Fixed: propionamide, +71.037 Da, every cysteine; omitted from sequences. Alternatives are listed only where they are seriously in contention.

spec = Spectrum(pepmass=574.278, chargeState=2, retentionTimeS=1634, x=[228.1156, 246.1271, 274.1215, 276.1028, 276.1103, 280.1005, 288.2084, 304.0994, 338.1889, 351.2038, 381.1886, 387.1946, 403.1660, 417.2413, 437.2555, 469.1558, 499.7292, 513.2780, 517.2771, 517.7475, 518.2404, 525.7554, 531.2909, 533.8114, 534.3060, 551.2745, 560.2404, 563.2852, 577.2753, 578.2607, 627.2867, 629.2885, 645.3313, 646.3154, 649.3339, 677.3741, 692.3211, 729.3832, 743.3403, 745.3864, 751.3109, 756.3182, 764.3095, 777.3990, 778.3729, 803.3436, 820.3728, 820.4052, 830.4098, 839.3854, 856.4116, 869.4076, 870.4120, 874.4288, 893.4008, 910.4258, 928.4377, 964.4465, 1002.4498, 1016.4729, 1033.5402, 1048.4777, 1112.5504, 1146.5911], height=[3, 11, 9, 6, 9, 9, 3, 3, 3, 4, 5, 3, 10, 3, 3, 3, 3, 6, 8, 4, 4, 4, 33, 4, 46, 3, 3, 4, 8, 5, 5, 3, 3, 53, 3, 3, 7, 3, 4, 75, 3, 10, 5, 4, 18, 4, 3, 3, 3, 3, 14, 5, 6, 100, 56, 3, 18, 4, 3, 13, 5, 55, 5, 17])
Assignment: VCEVDNELR, probability 99%
Elemental formula: C46H78N14O18S | Theoretical neutral mass: 1146.5339 Da | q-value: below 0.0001 | Source protein: Deoxynucleoside triphosphate triphosphohydrolase SAMHD1 (SAMHD1, Q9Y3Z3) | Protein's organism: Homo sapiens | Precursor neutral mass: 1146.541 Da | Order taken from the database: N6-R9
Fragment matches:
531.2909 y(4)
646.3154 y(5)
745.3864 y(6)
874.4288 y(7)
1048.4777 y(8)
274.1215 b(2)
403.1660 b(3)
513.2780 y(4)-H2O
629.2885 y(5)-NH3
856.4116 y(7)-H2O
246.1271 a(2)
276.1028 CE-CO internal
304.0994 CE internal

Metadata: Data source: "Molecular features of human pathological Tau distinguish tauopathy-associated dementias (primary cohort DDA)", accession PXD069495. The biological material was derived from Homo sapiens. Experimental condition: material: cerebral cortex; clinical group: chronic traumatic encephalopathy; extract: sarkosyl-insoluble fraction. Digest: trypsin. Which instrument? timsTOF Pro.